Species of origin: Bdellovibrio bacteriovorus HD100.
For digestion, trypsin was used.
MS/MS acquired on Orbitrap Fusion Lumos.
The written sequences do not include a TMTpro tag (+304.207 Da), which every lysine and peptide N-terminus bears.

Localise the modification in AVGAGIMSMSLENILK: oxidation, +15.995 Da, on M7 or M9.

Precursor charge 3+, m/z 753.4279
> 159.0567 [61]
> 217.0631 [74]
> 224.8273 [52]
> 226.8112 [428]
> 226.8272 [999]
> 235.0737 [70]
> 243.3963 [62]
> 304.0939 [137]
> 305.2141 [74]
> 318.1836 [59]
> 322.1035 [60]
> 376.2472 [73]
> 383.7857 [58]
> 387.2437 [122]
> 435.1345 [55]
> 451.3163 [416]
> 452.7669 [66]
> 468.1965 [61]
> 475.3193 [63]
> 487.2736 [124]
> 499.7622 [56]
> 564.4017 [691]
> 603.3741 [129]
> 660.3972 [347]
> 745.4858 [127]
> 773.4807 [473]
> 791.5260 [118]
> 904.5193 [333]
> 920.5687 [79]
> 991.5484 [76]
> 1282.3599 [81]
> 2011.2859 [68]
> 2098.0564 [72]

The modification is placed on M9, which gives AVGAGIMSM(ox)SLENILK. The modification must be on M9, not on M7, to fit b7 at 904.5193 and b8 at 991.5484.

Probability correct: 0.99
Assigned peaks:
217.0631,internal SM(ox)-H2O
235.0737,internal SM(ox)
304.0939,internal SM(ox)S-H2O
305.2141,whole tag
322.1035,internal SM(ox)S
376.2472,b1
451.3163,y1
475.3193,b2
564.4017,y2
603.3741,b4
660.3972,b5
745.4858,a6
773.4807,b6
791.5260,y4
904.5193,b7
920.5687,y5
991.5484,b8